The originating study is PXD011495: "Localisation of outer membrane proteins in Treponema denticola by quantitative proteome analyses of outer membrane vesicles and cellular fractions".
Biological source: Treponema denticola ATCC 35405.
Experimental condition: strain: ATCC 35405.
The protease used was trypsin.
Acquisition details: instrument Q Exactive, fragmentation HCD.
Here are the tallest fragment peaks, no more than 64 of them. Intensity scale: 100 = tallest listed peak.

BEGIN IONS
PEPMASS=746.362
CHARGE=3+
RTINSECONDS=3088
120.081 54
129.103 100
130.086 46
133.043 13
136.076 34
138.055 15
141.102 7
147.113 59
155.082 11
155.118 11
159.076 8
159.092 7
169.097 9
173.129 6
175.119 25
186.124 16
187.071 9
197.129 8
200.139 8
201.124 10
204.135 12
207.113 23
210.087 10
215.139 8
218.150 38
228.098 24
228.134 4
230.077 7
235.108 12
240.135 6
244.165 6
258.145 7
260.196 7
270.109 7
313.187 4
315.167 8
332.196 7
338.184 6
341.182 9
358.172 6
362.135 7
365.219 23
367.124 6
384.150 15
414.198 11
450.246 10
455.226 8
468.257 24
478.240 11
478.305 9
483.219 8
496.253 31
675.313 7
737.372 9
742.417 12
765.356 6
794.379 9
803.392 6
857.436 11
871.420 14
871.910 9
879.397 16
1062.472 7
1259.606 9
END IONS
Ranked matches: {"GTSIHPGN[+0.9840]NVGC[+57.0215]GKDYTLFAK": 0.80, "GTSIHPGNN[+0.9840]VGC[+57.0215]GKDYTLFAK": 0.15}
Source protein: Large ribosomal subunit protein bL27 (rpmA, Q73LW3)
Residues: 42-62
Precursor neutral mass: 2236.064 Da
Ions assigned (top candidate): 129.103 y1-H2O | 147.113 y1 | 120.081 imm(F) | 130.086 y1-NH3 | 218.150 y2 | 136.076 imm(Y) | 496.253 b5 | 468.257 a5 | 228.098 b3-H2O | 365.219 y3 | 879.397 b9 | 186.124 GK internal | 384.150 PGN[+0.9840]N internal | 871.420 y16++ | 133.043 imm(C(cam)) | 742.417 y6 | 478.240 b5-H2O | 857.436 y7 | 155.082 PG internal | 201.124 y2-NH3 | 1259.606 y11 | 341.182 b4-H2O | 478.305 y4 | 794.379 y14++ | 215.139 TL internal | 483.219 PGN[+0.9840]NV internal | 200.139 y2-H2O | 159.076 b2 | 197.129 TL-H2O internal | 270.109 PGN[+0.9840] internal | 230.077 N[+0.9840]N internal | 332.196 LFA internal | 765.356 b8 | 338.184 SIH internal